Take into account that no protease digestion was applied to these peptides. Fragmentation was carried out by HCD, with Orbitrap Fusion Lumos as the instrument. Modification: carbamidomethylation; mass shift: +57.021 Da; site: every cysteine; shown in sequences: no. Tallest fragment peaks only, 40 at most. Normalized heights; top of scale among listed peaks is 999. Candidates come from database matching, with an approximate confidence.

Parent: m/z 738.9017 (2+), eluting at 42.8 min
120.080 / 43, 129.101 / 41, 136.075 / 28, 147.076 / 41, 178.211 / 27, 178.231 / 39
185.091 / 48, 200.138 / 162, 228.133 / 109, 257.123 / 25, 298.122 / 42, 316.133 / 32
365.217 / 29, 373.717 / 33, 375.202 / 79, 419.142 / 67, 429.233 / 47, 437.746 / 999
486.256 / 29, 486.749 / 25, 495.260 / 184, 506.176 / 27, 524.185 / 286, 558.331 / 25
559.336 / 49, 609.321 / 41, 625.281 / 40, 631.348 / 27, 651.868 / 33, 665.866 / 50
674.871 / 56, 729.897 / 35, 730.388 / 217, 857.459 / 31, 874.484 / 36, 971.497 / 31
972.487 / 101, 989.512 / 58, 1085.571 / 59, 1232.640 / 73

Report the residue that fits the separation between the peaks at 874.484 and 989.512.
The peaks are 115.028 apart, matching aspartate (D) with residue mass 115.027.

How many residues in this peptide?
12 residues in total.

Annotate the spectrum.
F immonium at 120.080 | y1 at 147.076 | a2 at 200.138 | b2 at 228.133 | b3 at 375.202 | y7-NH3^2+ at 429.233 | y7^2+ at 437.746 | y8-H2O^2+ at 486.256 | y8-NH3^2+ at 486.749 | y8^2+ at 495.260 | b10^2+ at 609.321 | y5 at 631.348 | b11^2+ at 665.866 | precursor-H2O^2+ at 729.897 | precursor-NH3^2+ at 730.388 | y7-NH3 at 857.459 | y7 at 874.484 | y8-H2O at 971.497 | y8-NH3 at 972.487 | y8 at 989.512 | y9-NH3 at 1085.571 | y10-NH3 at 1232.640

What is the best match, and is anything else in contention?
NIFLDSRSRQLQ
Conf.: 0.99
Not ruled out: -

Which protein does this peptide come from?
D hordein (A0A8I6WKF6, Hordeum vulgare), residues 29 to 40 (shared; other genes: 2).

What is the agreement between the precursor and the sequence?
From the calculated m/z, 738.8995, an error of +3.0 ppm follows.

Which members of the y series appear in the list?
y1, y5, y7 and y8.

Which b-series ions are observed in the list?
b2, b3, b10 and b11.